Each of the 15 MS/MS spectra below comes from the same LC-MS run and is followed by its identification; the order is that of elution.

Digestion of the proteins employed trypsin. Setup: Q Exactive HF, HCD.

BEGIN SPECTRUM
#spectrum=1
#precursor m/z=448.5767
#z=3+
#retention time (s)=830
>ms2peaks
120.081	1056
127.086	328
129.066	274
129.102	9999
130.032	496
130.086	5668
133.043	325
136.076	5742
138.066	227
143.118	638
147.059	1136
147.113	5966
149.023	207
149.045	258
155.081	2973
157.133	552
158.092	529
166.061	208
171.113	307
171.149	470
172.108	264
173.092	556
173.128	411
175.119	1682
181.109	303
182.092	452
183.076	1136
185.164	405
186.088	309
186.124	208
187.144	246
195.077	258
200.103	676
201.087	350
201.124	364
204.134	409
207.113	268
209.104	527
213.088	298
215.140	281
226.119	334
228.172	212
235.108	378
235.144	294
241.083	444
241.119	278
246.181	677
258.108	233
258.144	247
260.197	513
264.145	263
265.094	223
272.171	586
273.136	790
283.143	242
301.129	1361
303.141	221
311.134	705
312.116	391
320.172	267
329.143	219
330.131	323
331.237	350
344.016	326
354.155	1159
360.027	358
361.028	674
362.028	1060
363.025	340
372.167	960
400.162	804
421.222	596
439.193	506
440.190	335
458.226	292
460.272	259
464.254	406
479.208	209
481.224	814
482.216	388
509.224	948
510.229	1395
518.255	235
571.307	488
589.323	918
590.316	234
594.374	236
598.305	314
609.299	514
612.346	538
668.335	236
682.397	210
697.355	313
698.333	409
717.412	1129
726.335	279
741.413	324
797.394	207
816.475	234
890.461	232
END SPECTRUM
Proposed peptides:
- QAQEAVKEEALK [0.99]
Modifications: none
Precursor error: -0.7 ppm
Bond coverage: 8 of 11
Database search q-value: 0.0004
Peak annotations: y1-H2O 129.102, y1-NH3 130.086, y1 147.113, a2 172.108, b2-H2O 182.092, b2-NH3 183.076, b2 200.103, y2 260.197, b3-NH3 311.134, internal EEA-H2O 312.116, internal AQE 329.143, internal EEA 330.131, y3 331.237, b4-H2O 439.193, internal KEEA 458.226, y4 460.272, b5-H2O 510.229, y5-H2O 571.307, y5 589.323, b6-H2O 609.299, y6 717.412, y7 816.475

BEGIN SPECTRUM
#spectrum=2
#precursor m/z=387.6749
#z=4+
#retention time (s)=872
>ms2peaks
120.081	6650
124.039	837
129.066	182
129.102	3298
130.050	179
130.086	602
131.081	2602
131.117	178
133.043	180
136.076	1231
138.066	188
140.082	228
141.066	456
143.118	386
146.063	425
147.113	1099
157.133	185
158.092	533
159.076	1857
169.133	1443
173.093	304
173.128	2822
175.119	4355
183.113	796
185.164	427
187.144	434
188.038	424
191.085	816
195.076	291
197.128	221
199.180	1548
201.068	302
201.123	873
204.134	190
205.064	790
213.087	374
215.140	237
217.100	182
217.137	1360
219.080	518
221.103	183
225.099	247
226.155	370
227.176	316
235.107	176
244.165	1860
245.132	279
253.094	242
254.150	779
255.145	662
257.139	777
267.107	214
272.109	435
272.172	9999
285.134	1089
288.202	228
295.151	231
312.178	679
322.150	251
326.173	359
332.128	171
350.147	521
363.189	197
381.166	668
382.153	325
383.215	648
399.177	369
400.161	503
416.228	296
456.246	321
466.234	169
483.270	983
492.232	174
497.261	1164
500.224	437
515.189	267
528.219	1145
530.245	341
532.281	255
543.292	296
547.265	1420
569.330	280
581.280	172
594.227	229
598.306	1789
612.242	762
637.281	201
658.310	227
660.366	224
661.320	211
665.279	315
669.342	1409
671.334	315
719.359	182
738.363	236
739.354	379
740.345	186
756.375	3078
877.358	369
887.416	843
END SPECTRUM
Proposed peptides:
- HFNEHPDHFDPR [0.99]
Modifications: none
Precursor error: +0.2 ppm
Bond coverage: 7 of 11
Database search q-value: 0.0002
Peak annotations: F immonium 120.081, y1-NH3 158.092, y1 175.119, b3-H2O²⁺ 191.085, y2-NH3 255.145, a2 257.139, y2 272.172, b2 285.134, internal HPD 350.147, b3-H2O 381.166, b3-NH3 382.153, b3 399.177, internal DHF 400.161, a4 500.224, internal DHFD 515.189, b4 528.219, internal PDHFD 612.242, a5 637.281, b5 665.279, b7 877.358

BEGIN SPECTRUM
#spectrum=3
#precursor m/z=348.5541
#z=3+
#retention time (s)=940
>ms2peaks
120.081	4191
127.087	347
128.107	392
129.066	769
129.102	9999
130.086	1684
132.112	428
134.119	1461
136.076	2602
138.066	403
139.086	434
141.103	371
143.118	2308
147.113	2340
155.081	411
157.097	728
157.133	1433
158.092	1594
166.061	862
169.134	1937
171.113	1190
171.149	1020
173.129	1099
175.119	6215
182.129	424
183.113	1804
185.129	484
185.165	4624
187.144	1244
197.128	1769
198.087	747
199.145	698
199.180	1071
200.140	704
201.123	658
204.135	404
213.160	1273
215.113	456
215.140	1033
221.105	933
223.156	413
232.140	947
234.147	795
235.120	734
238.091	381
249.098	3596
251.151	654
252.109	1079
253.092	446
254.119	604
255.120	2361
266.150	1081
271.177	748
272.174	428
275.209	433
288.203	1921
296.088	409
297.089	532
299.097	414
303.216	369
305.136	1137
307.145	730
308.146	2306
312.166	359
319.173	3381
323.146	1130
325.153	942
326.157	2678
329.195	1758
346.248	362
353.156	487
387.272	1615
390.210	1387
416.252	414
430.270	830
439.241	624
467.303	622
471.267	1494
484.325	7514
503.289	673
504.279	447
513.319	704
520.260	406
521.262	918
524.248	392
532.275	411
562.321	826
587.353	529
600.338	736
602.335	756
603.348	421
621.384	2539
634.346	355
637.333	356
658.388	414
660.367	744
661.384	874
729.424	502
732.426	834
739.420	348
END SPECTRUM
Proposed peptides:
- VIVAVTDAKK [0.90]
Modifications: none
Precursor error: +1.7 ppm
Bond coverage: 7 of 9
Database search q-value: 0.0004
Peak annotations: y1-H2O 129.102, y1-NH3 130.086, y1 147.113, a2 185.165, b2 213.160, y2 275.209, y3 346.248, y8²⁺ 416.252, y5 562.321, y6 661.384, y7 732.426

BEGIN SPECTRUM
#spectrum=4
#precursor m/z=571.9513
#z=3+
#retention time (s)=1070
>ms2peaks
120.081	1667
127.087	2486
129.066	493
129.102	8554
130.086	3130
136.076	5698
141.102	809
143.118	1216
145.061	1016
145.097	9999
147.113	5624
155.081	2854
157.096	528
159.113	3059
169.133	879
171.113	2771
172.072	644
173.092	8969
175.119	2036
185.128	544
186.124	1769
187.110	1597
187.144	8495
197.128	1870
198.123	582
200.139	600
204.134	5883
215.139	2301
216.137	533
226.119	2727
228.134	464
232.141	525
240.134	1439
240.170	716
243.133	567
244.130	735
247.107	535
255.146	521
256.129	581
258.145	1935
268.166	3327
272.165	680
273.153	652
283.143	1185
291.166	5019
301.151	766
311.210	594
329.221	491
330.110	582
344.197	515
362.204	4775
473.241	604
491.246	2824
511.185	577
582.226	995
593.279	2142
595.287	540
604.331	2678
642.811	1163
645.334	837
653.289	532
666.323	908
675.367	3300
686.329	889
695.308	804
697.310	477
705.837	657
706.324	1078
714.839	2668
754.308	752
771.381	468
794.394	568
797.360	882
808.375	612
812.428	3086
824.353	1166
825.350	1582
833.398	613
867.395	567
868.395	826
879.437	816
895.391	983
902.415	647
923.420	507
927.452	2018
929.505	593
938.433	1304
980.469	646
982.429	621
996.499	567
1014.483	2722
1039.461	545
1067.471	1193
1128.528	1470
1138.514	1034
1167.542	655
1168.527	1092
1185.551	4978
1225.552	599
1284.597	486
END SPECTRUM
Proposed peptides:
- ATIGSVGNSDHALEASGK [0.99]
Modifications: none
Precursor error: -0.5 ppm
Bond coverage: 16 of 17
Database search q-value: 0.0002
Peak annotations: y1-H2O 129.102, y1-NH3 130.086, internal IG-CO 143.118, internal GS 145.061, a2 145.097, y1 147.113, b2-H2O 155.081, internal VG 157.096, internal IG 171.113, internal GN 172.072, b2 173.092, internal AL 185.128, y2-H2O 186.124, y2-NH3 187.110, internal TI-CO 187.144, internal TI-H2O 197.128, y2 204.134, internal TI 215.139, internal GSV-H2O 226.119, internal IGS-H2O 240.134, internal LE 243.133, internal GSV 244.130, internal IGS 258.145, b3-H2O 268.166, y3-H2O 273.153, y3 291.166, internal GSVG 301.151, y4 362.204, y5 491.246, y12²⁺ 593.279, y6 604.331, y13²⁺ 642.811, y7 675.367, y14²⁺ 686.329, y15-H2O²⁺ 705.837, y15-NH3²⁺ 706.324, y15²⁺ 714.839, y16²⁺ 771.381, y8 812.428, b10 902.415, y9 927.452, y10 1014.483, y11 1128.528, y12-H2O 1167.542, y12-NH3 1168.527, y12 1185.551

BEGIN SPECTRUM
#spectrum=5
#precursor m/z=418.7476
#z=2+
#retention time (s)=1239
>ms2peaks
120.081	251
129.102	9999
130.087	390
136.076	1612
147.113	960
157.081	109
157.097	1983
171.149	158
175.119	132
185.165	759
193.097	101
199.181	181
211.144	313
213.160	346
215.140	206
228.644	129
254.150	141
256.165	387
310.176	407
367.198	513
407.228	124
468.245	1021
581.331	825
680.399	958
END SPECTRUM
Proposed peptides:
- GVVLTGYK [0.99]
Modifications: none
Precursor error: +0.3 ppm
Bond coverage: 6 of 7
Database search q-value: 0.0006
Peak annotations: a2 129.102, y1-NH3 130.087, Y immonium 136.076, y1 147.113, b2 157.097, internal VL-CO 185.165, internal VL 213.160, internal LT 215.140, b3 256.165, y2 310.176, y3 367.198, y4 468.245, y5 581.331, y6 680.399

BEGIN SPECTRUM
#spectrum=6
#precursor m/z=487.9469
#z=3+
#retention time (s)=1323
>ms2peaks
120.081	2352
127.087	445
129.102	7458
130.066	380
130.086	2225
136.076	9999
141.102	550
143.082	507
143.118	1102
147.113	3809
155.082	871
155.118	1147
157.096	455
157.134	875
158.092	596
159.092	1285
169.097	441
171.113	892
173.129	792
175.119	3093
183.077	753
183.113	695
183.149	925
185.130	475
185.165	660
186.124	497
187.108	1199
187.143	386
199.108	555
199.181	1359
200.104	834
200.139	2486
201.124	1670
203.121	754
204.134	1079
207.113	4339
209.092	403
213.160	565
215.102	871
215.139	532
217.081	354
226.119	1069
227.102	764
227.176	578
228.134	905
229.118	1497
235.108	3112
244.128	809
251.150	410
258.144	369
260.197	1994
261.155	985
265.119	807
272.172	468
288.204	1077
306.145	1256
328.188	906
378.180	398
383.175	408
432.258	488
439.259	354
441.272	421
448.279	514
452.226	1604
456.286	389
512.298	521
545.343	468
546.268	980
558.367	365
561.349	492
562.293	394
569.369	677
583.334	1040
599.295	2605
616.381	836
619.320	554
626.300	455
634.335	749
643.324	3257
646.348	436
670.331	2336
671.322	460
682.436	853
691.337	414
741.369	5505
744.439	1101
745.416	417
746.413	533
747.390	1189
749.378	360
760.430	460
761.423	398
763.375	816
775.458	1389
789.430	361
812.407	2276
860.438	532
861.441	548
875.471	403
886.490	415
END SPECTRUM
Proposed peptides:
- KDVLILHPGPMNK [0.90]
Modifications: none
Precursor error: +1.0 ppm
Bond coverage: 7 of 12
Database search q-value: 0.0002
Peak annotations: y1-H2O 129.102, y1-NH3 130.086, y1 147.113, b2-H2O 226.119, b2-NH3 227.102, b2 244.128, y2 261.155, b4-NH3 439.259, b4 456.286, y5 546.268, b5 569.369, y6-NH3 626.300, y6 643.324

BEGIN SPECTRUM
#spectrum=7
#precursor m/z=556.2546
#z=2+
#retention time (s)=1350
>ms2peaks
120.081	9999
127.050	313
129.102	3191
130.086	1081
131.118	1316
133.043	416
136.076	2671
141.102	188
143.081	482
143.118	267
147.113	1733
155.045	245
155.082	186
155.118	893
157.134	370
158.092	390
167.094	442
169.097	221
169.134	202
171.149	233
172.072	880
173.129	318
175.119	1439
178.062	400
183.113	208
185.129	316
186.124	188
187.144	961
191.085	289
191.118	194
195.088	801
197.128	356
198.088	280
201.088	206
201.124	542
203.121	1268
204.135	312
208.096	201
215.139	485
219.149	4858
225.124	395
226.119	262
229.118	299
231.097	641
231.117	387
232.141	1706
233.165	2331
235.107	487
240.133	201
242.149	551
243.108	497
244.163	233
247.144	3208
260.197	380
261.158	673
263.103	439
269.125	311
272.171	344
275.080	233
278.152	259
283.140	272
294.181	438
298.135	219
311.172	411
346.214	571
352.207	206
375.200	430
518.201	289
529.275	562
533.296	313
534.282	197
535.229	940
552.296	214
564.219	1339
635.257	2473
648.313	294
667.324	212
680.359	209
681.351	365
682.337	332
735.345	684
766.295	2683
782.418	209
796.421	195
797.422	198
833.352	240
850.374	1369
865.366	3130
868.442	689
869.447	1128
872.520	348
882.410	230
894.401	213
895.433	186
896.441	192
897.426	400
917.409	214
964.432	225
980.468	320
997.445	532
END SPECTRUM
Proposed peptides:
- FVVMAGC(cam)DGR [0.99]
Modifications: carbamidomethylation on C7
Precursor error: -0.3 ppm
Bond coverage: 7 of 9
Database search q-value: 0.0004
Peak annotations: F immonium 120.081, C(cam) immonium 133.043, y1-NH3 158.092, y1 175.119, internal VM-CO 203.121, a2 219.149, internal VM 231.117, y2 232.141, b2 247.144, b3 346.214, y5 564.219, y6 635.257, y7 766.295, y8 865.366, y9 964.432
Probably co-isolated: LFDSIC(cam)NNK [z=2] - y1 147.113, b2 261.158, y3 375.200, y4 535.229, y5 648.313, y6 735.345, b7 850.374, y8 997.445

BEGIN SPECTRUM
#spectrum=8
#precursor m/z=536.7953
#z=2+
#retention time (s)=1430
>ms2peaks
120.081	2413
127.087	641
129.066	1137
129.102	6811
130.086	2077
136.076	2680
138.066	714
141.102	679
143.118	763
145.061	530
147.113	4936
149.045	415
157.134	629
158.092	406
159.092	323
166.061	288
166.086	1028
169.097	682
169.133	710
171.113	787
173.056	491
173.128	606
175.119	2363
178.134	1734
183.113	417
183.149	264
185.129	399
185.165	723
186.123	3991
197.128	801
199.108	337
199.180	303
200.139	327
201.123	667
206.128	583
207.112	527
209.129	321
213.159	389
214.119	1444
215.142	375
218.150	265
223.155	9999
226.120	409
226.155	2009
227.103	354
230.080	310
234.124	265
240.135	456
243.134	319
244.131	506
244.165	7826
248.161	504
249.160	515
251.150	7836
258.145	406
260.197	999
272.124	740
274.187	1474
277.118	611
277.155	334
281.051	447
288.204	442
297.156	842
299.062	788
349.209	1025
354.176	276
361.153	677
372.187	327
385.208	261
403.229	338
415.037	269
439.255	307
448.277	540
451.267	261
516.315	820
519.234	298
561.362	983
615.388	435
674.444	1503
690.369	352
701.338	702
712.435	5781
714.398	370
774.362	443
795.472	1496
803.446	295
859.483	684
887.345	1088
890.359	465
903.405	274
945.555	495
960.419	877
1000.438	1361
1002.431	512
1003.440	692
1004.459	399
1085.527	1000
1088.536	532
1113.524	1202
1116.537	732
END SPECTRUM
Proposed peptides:
- NVM(ox)PVLEVR [0.99]
Modifications: oxidation on M3
Precursor error: +1.3 ppm
Bond coverage: 7 of 8
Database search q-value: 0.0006
Peak annotations: y1-NH3 158.092, y1 175.119, a2 186.123, b2 214.119, y2 274.187, b3-CH4SO 297.156, b3 361.153, y3 403.229, y4 516.315, y5 615.388, y6 712.435, y7-CH4SO 795.472

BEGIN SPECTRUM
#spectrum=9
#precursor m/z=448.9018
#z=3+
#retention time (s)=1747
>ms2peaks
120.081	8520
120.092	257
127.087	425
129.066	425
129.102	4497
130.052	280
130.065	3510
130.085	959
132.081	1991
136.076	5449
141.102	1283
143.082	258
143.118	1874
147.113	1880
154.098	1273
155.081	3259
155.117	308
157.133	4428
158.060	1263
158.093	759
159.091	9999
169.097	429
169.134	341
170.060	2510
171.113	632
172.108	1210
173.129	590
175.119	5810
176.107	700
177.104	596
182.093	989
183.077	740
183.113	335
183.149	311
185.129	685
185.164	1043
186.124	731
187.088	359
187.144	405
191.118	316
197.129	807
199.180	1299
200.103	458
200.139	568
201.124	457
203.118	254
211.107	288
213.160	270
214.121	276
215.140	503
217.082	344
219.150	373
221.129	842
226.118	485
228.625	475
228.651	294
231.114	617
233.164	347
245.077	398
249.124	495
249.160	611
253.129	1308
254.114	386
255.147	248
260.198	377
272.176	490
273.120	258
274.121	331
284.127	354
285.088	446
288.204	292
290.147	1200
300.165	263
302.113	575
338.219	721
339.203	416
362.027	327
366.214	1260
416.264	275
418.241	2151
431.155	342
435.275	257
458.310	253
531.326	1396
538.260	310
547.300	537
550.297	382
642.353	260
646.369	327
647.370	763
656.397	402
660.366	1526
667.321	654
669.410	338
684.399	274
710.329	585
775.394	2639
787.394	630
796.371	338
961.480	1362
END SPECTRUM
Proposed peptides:
- QAAIWDELKDR [0.99]
Modifications: none
Precursor error: +0.2 ppm
Bond coverage: 8 of 10
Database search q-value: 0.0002
Peak annotations: y1-NH3 158.093, W immonium 159.091, a2 172.108, y1 175.119, b2-H2O 182.093, b2-NH3 183.077, b2 200.103, b3-H2O 253.129, b3-NH3 254.114, y2-NH3 273.120, y2 290.147, b4-H2O 366.214, y3 418.241, internal WDE 431.155, y4 531.326, y5-H2O 642.353, y5 660.366, b6-H2O 667.321, y6 775.394, b7-H2O 796.371, y7 961.480

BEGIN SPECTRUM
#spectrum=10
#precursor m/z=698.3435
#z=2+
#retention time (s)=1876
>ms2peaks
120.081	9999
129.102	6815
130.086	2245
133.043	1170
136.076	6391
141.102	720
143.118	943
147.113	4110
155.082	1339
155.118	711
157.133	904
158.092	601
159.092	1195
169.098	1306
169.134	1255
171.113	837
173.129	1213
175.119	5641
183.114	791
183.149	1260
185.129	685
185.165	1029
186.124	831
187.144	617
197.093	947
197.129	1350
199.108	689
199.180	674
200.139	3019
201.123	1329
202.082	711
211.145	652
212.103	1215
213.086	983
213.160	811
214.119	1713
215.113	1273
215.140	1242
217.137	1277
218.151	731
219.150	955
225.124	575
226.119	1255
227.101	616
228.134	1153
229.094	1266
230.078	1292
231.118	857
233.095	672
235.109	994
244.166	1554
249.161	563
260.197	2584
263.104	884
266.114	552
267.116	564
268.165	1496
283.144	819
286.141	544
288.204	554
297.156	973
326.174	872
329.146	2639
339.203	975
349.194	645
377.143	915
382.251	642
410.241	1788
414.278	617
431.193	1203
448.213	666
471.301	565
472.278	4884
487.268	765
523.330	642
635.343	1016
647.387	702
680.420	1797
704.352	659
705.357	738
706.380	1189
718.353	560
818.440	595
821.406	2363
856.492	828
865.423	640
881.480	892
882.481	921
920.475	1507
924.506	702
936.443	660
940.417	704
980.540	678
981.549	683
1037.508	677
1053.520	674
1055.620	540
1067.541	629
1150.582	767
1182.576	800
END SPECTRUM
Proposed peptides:
- VNDFVDAYPDLK [0.99]
Modifications: none
Precursor error: +0.5 ppm
Bond coverage: 9 of 11
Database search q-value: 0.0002
Peak annotations: F immonium 120.081, y1-H2O 129.102, y1-NH3 130.086, Y immonium 136.076, y1 147.113, a2 186.124, b2-NH3 197.093, b2 214.119, y2 260.197, internal VDA 286.141, internal PDL 326.174, b3 329.146, y4 472.278, y5 635.343, y6 706.380, y7 821.406, y8 920.475, y9 1067.541, y10 1182.576

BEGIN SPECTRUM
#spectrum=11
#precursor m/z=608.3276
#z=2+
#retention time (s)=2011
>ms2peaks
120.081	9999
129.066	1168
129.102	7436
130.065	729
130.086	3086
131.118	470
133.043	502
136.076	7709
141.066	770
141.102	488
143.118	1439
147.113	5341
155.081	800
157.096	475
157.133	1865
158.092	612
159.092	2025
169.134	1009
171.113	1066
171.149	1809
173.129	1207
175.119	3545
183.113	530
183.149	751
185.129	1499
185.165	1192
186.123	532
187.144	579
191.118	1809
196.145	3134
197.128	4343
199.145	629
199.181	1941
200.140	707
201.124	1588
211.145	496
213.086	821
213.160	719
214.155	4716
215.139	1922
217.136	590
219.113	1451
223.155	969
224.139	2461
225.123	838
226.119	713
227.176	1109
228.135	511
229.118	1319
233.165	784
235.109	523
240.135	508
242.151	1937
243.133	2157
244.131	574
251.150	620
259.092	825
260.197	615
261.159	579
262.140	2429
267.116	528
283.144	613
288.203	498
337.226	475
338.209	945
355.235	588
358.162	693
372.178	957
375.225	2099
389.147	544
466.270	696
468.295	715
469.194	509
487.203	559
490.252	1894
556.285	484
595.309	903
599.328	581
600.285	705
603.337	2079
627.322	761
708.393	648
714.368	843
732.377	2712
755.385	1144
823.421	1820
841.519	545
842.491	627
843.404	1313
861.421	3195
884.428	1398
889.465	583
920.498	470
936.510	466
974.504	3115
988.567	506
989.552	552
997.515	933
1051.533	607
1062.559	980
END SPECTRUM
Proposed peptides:
- QLLEELDLDK [0.99]
Modifications: none
Precursor error: +1.0 ppm
Bond coverage: 8 of 9
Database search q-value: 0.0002
Peak annotations: y1-H2O 129.102, y1-NH3 130.086, y1 147.113, a2 214.155, b2-H2O 224.139, b2-NH3 225.123, b2 242.151, y2-H2O 244.131, y2 262.140, b3-H2O 337.226, b3-NH3 338.209, b3 355.235, internal ELD 358.162, internal LEE 372.178, y3 375.225, b4-H2O 466.270, internal EELD 487.203, y4 490.252, b5-H2O 595.309, precursor-H2O²⁺ 599.328, y5 603.337, b6-H2O 708.393, y6-H2O 714.368, y6 732.377, b7-H2O 823.421, y7-H2O 843.404, y7 861.421, b8-H2O 936.510, y8 974.504, b9-H2O 1051.533

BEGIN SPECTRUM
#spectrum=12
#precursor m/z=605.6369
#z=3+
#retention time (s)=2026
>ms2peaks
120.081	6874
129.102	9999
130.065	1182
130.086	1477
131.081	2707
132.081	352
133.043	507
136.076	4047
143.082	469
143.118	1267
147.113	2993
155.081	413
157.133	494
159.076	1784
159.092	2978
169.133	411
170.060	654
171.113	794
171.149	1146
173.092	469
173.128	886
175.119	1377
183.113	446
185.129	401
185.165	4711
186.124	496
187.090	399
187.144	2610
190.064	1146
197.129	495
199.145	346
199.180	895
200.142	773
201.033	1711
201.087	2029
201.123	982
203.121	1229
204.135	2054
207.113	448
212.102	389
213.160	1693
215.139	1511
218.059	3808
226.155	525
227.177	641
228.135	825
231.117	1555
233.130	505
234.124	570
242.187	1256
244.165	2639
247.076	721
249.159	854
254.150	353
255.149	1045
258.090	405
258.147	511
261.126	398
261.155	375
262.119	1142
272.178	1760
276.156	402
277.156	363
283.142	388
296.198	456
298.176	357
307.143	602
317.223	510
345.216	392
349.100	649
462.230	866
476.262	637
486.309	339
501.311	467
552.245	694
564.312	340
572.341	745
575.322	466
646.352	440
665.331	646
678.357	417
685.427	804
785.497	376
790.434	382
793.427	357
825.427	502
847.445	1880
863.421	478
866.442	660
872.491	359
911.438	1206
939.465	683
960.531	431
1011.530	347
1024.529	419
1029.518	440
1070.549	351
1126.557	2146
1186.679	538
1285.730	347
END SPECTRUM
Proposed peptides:
- GC(cam)MVIKPYGYAIWEK [0.99]
Modifications: carbamidomethylation on C2
Precursor error: -0.4 ppm
Bond coverage: 9 of 14
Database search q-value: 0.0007
Peak annotations: y1-H2O 129.102, y1-NH3 130.086, C(cam) immonium 133.043, Y immonium 136.076, y1 147.113, W immonium 159.092, a2 190.064, b2 218.059, y2-H2O 258.147, y2 276.156, b3 349.100, y3 462.230, internal PYGYA 552.245, y4 575.322, y5 646.352, internal PYGYAI 665.331, y7 866.442, y9 1126.557

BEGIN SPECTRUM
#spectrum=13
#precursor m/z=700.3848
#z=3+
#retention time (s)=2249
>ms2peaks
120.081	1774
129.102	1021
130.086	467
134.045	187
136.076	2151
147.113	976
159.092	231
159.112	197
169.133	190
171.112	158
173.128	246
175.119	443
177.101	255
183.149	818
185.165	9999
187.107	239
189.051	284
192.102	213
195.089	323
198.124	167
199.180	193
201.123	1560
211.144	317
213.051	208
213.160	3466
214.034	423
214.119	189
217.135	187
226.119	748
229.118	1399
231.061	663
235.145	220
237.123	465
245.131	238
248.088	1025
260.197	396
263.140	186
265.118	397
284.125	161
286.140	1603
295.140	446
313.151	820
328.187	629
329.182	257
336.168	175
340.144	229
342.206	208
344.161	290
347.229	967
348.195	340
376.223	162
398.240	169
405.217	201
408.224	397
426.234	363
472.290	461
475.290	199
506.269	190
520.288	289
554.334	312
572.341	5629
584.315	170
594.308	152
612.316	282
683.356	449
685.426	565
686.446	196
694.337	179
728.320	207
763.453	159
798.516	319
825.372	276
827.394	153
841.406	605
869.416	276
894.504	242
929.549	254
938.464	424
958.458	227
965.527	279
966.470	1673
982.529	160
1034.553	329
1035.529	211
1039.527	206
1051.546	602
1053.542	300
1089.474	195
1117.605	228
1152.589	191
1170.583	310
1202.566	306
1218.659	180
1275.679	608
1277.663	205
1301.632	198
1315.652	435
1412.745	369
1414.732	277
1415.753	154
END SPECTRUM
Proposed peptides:
- IVYTPIHGTGMMLIPQSLK [0.99]
Modifications: none
Precursor error: +0.3 ppm
Bond coverage: 15 of 18
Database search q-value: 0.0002
Peak annotations: y1-H2O 129.102, y1-NH3 130.086, Y immonium 136.076, y1 147.113, internal SL-CO 173.128, internal PI-CO 183.149, a2 185.165, internal HG 195.089, internal PQ-CO 198.124, internal SL 201.123, internal PI 211.144, b2 213.160, internal ML-CO 217.135, internal PQ 226.119, internal VY-CO 235.145, internal YT-CO 237.123, internal ML 245.131, y2 260.197, internal VY 263.140, internal YT 265.118, internal PQS-H2O 295.140, internal PQS 313.151, internal QSL 329.182, y3 347.229, b3 376.223, internal IPQS 426.234, y4 475.290, internal PIHGT 506.269, b10²⁺ 520.288, y5-H2O 554.334, y5 572.341, y6 685.426, y7 798.516, y8 929.549, b9 982.529, y10 1117.605, b11-H2O 1152.589, b11 1170.583, y11 1218.659, y12 1275.679, b12 1301.632, y13 1412.745, b13 1414.732

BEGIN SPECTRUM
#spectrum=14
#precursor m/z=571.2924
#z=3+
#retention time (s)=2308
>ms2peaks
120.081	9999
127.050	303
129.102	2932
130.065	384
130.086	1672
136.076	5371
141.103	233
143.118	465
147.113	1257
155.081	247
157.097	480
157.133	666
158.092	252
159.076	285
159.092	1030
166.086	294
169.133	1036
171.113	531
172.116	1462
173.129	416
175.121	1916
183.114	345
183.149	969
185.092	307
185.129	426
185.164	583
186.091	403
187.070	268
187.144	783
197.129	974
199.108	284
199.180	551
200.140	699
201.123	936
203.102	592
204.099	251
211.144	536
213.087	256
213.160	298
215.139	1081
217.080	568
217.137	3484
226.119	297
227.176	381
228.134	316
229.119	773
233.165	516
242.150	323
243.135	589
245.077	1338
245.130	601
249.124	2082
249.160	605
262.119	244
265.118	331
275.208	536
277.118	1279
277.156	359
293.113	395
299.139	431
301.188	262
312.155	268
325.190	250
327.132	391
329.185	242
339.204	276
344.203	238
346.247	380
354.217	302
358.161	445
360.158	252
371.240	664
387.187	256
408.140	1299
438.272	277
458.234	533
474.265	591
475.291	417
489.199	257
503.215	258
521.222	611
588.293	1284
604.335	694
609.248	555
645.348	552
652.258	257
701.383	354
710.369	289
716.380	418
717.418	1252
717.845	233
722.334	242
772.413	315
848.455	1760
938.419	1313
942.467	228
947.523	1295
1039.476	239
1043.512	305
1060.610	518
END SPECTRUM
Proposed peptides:
- MLDEYLVMLEEAKK [0.99]
Modifications: none
Precursor error: -1.1 ppm
Bond coverage: 12 of 13
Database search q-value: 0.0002
Peak annotations: y1-H2O 129.102, y1-NH3 130.086, Y immonium 136.076, y1 147.113, a2 217.137, b2 245.130, y2 275.208, internal LVM 344.203, y3 346.247, internal LDE 358.161, b3 360.158, internal DEY 408.140, y8²⁺ 474.265, y4 475.291, b4 489.199, internal MLEE 503.215, internal LDEY 521.222, y5 604.335, b5 652.258, y6 717.418, y7 848.455, y8 947.523, y9 1060.610

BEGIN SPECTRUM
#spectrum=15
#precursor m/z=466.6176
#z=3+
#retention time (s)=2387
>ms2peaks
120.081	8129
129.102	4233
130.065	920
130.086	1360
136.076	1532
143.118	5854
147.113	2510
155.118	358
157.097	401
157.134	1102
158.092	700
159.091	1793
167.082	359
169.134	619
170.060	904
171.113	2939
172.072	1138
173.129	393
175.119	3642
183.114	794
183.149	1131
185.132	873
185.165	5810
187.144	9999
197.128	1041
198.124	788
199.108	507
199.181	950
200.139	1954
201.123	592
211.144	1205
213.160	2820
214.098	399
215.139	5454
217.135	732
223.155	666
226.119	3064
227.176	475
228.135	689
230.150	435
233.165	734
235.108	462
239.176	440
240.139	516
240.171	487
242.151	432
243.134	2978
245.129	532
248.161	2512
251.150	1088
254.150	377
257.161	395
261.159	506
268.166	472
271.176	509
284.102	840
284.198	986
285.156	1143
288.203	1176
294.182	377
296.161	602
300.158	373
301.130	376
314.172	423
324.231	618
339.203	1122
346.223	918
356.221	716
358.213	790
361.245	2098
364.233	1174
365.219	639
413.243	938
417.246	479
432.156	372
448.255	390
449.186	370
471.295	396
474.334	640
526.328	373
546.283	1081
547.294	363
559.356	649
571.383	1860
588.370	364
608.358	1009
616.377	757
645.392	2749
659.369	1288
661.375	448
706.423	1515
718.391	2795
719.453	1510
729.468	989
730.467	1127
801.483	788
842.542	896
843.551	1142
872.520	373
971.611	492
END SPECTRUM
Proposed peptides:
- AVLELAGVGNILTK [0.99]
Modifications: none
Precursor error: +1.4 ppm
Bond coverage: 11 of 13
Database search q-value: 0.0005
Peak annotations: y1-H2O 129.102, y1-NH3 130.086, a2 143.118, y1 147.113, b2 171.113, y2-H2O 230.150, y2 248.161, b3 284.198, y3 361.245, b4 413.243, y4 474.334, b5 526.328, y5 588.370, y6 645.392, y8 801.483, y9 872.520